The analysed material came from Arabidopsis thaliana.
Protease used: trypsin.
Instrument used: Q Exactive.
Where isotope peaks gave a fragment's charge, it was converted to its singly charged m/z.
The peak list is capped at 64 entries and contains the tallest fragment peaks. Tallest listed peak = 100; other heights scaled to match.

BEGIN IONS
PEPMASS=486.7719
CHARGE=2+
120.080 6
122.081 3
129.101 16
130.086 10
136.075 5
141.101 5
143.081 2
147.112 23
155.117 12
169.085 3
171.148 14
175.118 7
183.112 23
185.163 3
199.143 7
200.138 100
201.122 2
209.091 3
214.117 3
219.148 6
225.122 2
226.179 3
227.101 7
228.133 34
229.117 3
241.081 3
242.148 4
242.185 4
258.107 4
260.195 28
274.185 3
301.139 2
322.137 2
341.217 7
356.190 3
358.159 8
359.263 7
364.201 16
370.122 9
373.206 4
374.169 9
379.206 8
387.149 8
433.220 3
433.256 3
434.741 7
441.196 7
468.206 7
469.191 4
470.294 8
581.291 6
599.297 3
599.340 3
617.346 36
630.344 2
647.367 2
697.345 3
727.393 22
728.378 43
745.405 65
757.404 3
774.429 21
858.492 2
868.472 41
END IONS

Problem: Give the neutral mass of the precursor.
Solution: The value is 971.529 Da, the product of (m/z − 1.00728) and 2.

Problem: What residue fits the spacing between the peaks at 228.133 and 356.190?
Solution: gap=128.057; residue=glutamine (Q); residue mass=128.059

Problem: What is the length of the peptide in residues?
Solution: Length: 8 residues.

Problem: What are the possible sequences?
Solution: NLQEEVIK
Probability correct: 0.99
Runners-up: -

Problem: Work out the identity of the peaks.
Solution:
147.112 → y1
260.195 → y2
359.263 → y3
617.346 → y5
745.405 → y6
373.206 → y6++
858.492 → y7
228.133 → b2
356.190 → b3
129.101 → y1-H2O
130.086 → y1-NH3
242.185 → y2-H2O
470.294 → y4-H2O
599.340 → y5-H2O
727.393 → y6-H2O
728.378 → y6-NH3
364.201 → y6-H2O++
468.206 → b4-NH3
200.138 → a2
201.122 → internal EV-CO
229.117 → internal EV
242.148 → internal LQ
258.107 → internal QE
358.159 → internal EEV
387.149 → internal QEE

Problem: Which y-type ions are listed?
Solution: y1, y2, y3, y5, y6 and y7.

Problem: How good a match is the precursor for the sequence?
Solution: The theoretical m/z is 486.7717, which gives an error of +0.5 ppm.

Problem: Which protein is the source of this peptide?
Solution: Cell division cycle 5-like protein (CDC5, P92948), residues 770 to 777 (shared; other genes: 1).